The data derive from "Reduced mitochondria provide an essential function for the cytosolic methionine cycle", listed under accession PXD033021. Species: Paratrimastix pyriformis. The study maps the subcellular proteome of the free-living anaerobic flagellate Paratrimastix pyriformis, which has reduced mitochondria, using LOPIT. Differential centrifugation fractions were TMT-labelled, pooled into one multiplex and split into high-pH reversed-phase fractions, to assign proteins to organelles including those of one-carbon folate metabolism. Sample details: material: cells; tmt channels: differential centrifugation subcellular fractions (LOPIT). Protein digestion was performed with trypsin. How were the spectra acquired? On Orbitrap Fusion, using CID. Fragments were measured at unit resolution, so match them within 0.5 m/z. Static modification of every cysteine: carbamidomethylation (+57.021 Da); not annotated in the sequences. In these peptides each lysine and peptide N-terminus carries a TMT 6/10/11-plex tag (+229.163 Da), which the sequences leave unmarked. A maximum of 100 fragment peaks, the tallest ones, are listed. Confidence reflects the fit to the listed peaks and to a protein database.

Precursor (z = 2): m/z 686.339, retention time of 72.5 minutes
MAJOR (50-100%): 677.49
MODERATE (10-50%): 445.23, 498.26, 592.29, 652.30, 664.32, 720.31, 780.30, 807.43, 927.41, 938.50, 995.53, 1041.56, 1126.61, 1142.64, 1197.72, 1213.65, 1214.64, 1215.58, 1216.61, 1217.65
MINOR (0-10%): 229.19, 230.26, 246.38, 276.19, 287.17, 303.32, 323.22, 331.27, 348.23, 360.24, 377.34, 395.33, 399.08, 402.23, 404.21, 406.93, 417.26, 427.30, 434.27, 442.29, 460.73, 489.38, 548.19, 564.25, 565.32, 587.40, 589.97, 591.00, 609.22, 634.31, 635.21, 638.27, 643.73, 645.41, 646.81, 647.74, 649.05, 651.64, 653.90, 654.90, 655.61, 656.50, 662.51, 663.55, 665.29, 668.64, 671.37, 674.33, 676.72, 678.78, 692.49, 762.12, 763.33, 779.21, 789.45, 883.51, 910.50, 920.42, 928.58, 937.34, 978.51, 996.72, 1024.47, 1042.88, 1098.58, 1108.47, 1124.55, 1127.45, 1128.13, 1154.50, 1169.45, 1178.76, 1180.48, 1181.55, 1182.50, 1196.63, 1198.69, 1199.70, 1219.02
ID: TNFQSMGMAR (99%)
Molecular formula: C54[13C]4H95N16[15N]O17S2 | Share of listed intensity explained: 53% | Backbone bonds with an ion: 9 of 9 | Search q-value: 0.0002 | Source protein: F-box domain-containing protein (PAPYR_3496, A0ABQ8UMQ5) | Residues: 764-773 | Residues the ladder does not order: none
Labelled peaks: [(434.27, "y4"), (565.32, "y5 +M"), (652.30, "y6 +S"), (780.30, "y7 +Q"), (927.41, "y8 +F"), (1041.56, "y9 +N"), (331.27, "b1 +T"), (445.23, "b2 +N"), (592.29, "b3 +F"), (720.31, "b4 +Q"), (807.43, "b5 +S"), (938.50, "b6 +M"), (995.53, "b7 +G"), (1126.61, "b8 +M"), (1197.72, "b9 +A"), (229.19, "y2-17"), (360.24, "y3-17"), (548.19, "y5-17"), (763.33, "y7-17"), (1024.47, "y9-17"), (789.45, "b5-18"), (920.42, "b6-18"), (978.51, "b7-17"), (303.32, "a1"), (564.25, "a3"), (692.49, "a4"), (1098.58, "a8"), (677.49, "precursor-18(2+)"), (928.58, "y8 isotope"), (996.72, "b7 isotope"), (1127.45, "b8 isotope"), (1198.69, "b9 isotope")]